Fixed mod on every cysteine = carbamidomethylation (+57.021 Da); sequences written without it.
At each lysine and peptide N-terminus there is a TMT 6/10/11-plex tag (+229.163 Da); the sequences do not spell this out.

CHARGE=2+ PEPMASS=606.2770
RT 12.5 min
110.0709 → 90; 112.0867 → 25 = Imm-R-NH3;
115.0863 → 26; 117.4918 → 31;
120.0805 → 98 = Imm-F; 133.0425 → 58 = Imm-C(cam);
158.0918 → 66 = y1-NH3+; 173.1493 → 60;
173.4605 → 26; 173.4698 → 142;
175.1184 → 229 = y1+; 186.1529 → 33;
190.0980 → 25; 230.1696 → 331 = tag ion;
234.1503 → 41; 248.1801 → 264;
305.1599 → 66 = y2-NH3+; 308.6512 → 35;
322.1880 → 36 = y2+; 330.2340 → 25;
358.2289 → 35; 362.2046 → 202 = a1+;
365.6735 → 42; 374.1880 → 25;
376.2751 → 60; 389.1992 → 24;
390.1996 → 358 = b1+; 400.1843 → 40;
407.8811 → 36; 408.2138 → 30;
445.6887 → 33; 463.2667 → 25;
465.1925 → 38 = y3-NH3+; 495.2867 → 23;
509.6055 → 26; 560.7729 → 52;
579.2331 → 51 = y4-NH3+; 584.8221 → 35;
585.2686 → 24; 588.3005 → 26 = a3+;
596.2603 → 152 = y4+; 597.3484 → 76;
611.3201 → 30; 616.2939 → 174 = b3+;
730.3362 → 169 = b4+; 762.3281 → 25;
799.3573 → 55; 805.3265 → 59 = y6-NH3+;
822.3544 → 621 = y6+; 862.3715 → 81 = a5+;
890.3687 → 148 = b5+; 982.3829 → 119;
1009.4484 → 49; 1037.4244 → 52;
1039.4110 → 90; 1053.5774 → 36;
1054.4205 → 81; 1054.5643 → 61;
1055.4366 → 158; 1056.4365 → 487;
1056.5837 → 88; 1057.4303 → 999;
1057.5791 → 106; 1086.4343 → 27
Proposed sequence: CPENCFR, 98%
Chemical formula: C47[13C]4H79N14[15N]O15S2; Taxon: Chaetomium thermophilum; Residues the ladder does not order: P2-E3

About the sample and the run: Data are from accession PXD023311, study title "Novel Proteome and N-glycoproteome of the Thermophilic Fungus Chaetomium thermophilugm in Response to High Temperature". Sample organism: Thermochaetoides thermophila. Recorded for this sample: strain: CGMCC 3.17990; material: mycelium; medium: CCM medium; time: 3 days growth; temperature: 30, 50 and 55 °C mixed in one TMT set; fraction: 16. Proteins were proteolysed with trypsin. Recorded with HCD fragmentation (instrument: Q Exactive Plus).